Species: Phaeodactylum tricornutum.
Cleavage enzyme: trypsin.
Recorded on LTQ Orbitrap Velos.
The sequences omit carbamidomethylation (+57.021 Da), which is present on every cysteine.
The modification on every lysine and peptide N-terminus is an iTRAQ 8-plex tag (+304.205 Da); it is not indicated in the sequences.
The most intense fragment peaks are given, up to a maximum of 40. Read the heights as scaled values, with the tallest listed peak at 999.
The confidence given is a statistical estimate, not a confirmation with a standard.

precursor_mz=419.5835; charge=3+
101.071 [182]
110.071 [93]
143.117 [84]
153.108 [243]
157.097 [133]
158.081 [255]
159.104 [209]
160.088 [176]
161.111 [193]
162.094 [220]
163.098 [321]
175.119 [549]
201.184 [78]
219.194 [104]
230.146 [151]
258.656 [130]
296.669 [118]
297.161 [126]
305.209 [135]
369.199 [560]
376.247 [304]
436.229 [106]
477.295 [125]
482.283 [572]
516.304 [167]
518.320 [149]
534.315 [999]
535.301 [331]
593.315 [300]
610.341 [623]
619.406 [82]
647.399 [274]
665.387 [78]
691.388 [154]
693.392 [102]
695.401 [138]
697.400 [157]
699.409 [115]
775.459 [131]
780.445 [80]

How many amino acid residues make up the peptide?
A total of 9 residues.

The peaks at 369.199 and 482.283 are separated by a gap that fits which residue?
The step is 113.084; leucine or isoleucine (L/I) has residue mass 113.084 and matches it.

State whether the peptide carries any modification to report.
None.

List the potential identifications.
ATGIQIGHR (confident)

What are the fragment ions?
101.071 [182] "imm. Q"
110.071 [93] "imm. H"
143.117 [84] "unassigned"
153.108 [243] "unassigned"
157.097 [133] "unassigned"
158.081 [255] "unassigned"
159.104 [209] "unassigned"
160.088 [176] "unassigned"
161.111 [193] "unassigned"
162.094 [220] "unassigned"
163.098 [321] "unassigned"
175.119 [549] "y1"
201.184 [78] "unassigned"
219.194 [104] "unassigned"
230.146 [151] "unassigned"
258.656 [130] "unassigned"
296.669 [118] "unassigned"
297.161 [126] "y5-NH3 2+"
305.209 [135] "cleaved tag"
369.199 [560] "y3"
376.247 [304] "b1"
436.229 [106] "internal-QIGH"
477.295 [125] "b2"
482.283 [572] "y4"
516.304 [167] "b3-H2O"
518.320 [149] "unassigned"
534.315 [999] "b3"
535.301 [331] "unassigned"
593.315 [300] "y5-NH3"
610.341 [623] "y5"
619.406 [82] "a4"
647.399 [274] "b4"
665.387 [78] "unassigned"
691.388 [154] "unassigned"
693.392 [102] "unassigned"
695.401 [138] "unassigned"
697.400 [157] "unassigned"
699.409 [115] "unassigned"
775.459 [131] "b5"
780.445 [80] "y7"